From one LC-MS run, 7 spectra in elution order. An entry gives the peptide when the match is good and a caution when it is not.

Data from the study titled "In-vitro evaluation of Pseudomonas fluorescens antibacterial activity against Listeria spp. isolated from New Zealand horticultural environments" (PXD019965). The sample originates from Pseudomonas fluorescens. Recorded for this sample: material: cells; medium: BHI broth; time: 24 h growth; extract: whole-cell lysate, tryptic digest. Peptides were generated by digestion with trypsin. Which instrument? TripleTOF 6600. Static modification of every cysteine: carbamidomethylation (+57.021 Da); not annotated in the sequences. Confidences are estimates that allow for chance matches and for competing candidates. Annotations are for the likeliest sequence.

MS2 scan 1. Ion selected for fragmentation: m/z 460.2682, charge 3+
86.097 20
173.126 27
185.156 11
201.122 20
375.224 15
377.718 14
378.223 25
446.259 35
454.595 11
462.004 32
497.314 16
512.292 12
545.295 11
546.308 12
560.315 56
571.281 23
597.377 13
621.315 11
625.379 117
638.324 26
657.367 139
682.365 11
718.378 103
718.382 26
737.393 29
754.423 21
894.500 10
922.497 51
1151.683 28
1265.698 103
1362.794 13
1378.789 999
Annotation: {"560.315": "y5+", "657.367": "y6+", "754.423": "y7+", "377.718": "y7++", "1151.683": "y10+", "1265.698": "y11+", "497.314": "b4+", "625.379": "b5+", "737.393": "y7-NH3+", "454.595": "precursor-NH3+++", "1378.789": "precursor+", "512.292": "internal-NLRQ", "86.097": "imm(L/I)"}
Ranked matches:
* LNLRQPPNATVR | 0.99

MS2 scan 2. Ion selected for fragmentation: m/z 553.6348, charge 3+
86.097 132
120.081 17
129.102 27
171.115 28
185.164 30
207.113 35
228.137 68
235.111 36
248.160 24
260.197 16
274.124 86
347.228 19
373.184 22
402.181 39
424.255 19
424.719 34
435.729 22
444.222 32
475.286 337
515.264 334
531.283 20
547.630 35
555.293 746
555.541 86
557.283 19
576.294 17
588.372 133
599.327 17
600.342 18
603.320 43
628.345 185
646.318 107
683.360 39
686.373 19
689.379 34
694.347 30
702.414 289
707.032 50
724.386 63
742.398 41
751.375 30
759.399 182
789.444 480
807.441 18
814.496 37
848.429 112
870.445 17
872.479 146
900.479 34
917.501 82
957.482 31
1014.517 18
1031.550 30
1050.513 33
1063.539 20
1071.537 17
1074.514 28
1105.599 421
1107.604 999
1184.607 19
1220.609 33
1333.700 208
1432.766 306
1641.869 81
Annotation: {"248.160": "y2+", "347.228": "y3+", "475.286": "y5+", "588.372": "y6+", "702.414": "y7+", "789.444": "y8+", "917.501": "y9+", "1031.550": "y10+", "274.124": "b2+", "373.184": "b3+", "444.222": "b4+", "515.264": "b5+", "628.345": "b6+", "742.398": "b7+", "870.445": "b8+", "957.482": "b9+", "1071.537": "b10+", "1184.607": "b11+", "129.102": "y1-H2O+", "900.479": "y9-NH3+", "1014.517": "y10-NH3+", "599.327": "y12-H2O++", "724.386": "b7-H2O+", "547.630": "precursor-H2O+++", "402.181": "internal-CVAA", "86.097": "imm(L/I)"}
Ranked matches:
* ICVAALNQSNIGAVTK | 0.99

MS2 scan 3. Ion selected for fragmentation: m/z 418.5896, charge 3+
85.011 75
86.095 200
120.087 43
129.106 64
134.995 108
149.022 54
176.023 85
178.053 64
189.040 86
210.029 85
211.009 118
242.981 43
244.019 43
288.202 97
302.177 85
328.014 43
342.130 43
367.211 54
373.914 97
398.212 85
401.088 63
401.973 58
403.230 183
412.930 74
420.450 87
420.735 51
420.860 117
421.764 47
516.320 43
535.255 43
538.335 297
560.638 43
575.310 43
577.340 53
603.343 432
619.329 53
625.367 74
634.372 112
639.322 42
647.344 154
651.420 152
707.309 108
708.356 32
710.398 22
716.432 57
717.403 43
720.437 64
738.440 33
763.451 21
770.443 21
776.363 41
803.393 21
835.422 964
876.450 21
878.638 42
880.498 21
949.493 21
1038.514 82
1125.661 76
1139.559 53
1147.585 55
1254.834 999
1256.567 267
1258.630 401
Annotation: {"288.202": "y2+", "403.230": "y3+", "516.320": "y4+", "603.343": "y5+", "302.177": "y5++", "716.432": "y6+", "538.335": "b6+", "651.420": "b7+", "738.440": "b8+", "770.443": "y7-NH3+", "720.437": "b8-H2O+", "86.095": "imm(L/I)"}
Ranked matches:
* AGKPLALSIDLR | 0.90

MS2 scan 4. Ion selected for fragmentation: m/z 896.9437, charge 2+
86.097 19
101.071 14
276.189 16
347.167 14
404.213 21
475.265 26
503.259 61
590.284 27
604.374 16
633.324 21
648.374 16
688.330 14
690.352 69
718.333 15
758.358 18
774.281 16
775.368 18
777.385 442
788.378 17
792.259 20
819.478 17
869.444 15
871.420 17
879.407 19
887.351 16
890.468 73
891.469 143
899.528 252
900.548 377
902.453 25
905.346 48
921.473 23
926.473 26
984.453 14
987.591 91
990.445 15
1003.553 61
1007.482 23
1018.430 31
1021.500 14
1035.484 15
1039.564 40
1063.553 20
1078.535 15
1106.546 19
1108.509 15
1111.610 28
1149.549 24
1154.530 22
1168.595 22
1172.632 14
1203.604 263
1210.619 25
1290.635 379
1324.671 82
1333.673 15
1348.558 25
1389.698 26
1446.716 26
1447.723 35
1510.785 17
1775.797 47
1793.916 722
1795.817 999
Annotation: {"648.374": "y6+", "921.473": "y9+", "1106.546": "y11+", "1203.604": "y12+", "1290.635": "y13+", "1389.698": "y14+", "1446.716": "y15+", "347.167": "b3+", "503.259": "b5+", "590.284": "b6+", "475.265": "a5+", "86.097": "imm(L/I)", "101.071": "imm(Q)", "1447.723": "y15+ iso1"}
Ranked matches:
* AFQGVSPANADSIMASVK | 0.90

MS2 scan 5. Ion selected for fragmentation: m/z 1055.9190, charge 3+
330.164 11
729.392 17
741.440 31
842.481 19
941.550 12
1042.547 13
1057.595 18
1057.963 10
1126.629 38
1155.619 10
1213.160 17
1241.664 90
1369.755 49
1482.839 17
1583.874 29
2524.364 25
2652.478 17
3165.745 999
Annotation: {"729.392": "y6+", "842.481": "y7+", "941.550": "y8+", "1126.629": "y10+", "1241.664": "y11+", "1369.755": "y12+", "1482.839": "y13+", "1583.874": "y14+", "1213.160": "y22++", "2524.364": "y23+", "2652.478": "y24+", "330.164": "b3+", "741.440": "b7+", "1042.547": "b10+", "1155.619": "b11+", "3165.745": "precursor+"}
Ranked matches:
* LSELAKVEGDIVTVQTLKDANVINVNVQR | 0.99

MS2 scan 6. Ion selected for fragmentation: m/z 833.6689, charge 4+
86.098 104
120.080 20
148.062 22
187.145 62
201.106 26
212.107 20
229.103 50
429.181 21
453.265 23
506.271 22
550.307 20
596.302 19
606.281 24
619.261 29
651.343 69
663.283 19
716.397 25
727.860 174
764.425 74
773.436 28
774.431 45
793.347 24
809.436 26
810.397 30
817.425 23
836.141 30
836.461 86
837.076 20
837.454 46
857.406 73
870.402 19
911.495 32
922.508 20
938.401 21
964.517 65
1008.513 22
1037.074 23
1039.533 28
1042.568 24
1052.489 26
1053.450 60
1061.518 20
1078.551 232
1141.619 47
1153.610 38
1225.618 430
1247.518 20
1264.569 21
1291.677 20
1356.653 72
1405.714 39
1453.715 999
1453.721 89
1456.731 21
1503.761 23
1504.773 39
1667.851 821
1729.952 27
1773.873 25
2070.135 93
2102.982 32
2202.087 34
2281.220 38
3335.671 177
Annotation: {"506.271": "y4+", "716.397": "y6+", "773.436": "y7+", "1039.533": "y9+", "1503.761": "y13+", "1729.952": "y15+", "938.401": "b9+", "663.283": "b7-H2O+", "1453.715": "b27-NH3++", "86.098": "imm(L/I)", "120.080": "imm(F)", "1504.773": "y13+ iso1"}
Ranked matches:
* GQGSFFGEQNPNPELLIVDHIEHGPLPFSR | 0.60
* something unlisted | 0.40

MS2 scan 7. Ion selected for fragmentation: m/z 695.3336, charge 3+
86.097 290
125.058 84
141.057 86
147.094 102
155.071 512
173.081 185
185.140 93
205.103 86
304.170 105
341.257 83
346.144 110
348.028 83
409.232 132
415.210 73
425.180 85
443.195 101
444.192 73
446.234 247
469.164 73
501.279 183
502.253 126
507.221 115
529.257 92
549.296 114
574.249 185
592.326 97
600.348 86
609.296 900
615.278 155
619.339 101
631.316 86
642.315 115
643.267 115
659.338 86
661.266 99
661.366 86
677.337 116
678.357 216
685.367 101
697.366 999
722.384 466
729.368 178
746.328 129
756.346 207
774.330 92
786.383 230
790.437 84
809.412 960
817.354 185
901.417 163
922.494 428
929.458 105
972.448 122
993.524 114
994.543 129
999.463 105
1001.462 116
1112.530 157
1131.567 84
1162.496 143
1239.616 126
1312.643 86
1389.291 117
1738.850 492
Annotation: {"446.234": "y4+", "609.296": "y5+", "722.384": "y6+", "809.412": "y7+", "922.494": "y8+", "993.524": "y9+", "1239.616": "y11+", "1738.850": "y16+", "346.144": "b3+", "443.195": "b4+", "661.266": "b6+", "1162.496": "b11+", "425.180": "b4-H2O+", "643.267": "b6-H2O+", "756.346": "b7-H2O+", "615.278": "internal-PMSIAD", "86.097": "imm(L/I)"}
Ranked matches:
* [Gln->pyro-Glu]-QYAPMSIADMALSLYAAER | 0.99